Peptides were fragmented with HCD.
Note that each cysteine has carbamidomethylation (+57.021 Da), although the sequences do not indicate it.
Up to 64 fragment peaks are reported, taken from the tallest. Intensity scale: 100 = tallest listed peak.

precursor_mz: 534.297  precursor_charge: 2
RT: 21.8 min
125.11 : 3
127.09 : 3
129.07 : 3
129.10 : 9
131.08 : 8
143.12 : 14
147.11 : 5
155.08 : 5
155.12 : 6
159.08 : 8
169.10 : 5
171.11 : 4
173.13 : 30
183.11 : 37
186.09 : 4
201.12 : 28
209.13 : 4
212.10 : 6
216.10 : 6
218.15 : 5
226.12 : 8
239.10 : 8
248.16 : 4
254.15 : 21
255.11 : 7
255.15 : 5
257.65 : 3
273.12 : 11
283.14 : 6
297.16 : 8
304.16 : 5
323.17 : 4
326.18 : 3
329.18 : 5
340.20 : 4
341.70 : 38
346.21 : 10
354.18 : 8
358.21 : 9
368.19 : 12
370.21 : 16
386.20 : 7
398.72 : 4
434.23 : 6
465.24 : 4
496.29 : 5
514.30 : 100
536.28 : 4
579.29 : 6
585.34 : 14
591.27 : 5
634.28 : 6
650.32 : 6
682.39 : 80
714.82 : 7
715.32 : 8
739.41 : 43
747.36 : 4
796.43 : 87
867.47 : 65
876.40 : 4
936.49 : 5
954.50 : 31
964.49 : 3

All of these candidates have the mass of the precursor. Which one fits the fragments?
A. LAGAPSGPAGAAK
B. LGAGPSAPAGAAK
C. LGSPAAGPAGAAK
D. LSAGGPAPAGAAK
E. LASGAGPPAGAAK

D, that is, LSAGGPAPAGAAK. Ion matches (b and y): 6 for A, 8 for B, 7 for C, 18 for D and 11 for E.

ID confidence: 99%
Peak identities: 127.09 (int. GP-CO), 129.07 (int. AG), 129.10 (y1-H2O+), 131.08 (int. SA-CO), 147.11 (y1+), 155.08 (int. GP), 159.08 (int. SA), 169.10 (int. PA), 173.13 (a2+), 183.11 (b2-H2O+), 186.09 (int. AGG), 201.12 (b2+), 212.10 (int. GGP), 216.10 (int. SAG), 218.15 (y2+), 226.12 (int. GPA), 254.15 (b3-H2O+), 257.65 (y6++), 273.12 (int. SAGG), 283.14 (int. AGGP), 297.16 (int. APAG), 323.17 (int. GPAP), 329.18 (b4+), 341.70 (y8++), 346.21 (y4+), 358.21 (a5+), 368.19 (b5-H2O+), 370.21 (y9++), 386.20 (b5+), 398.72 (y10++), 434.23 (y11++), 465.24 (b6-H2O+), 514.30 (y6+), 536.28 (b7-H2O+), 585.34 (y7+), 682.39 (y8+), 739.41 (y9+), 796.43 (y10+), 867.47 (y11+), 936.49 (y12-H2O+), 954.50 (y12+)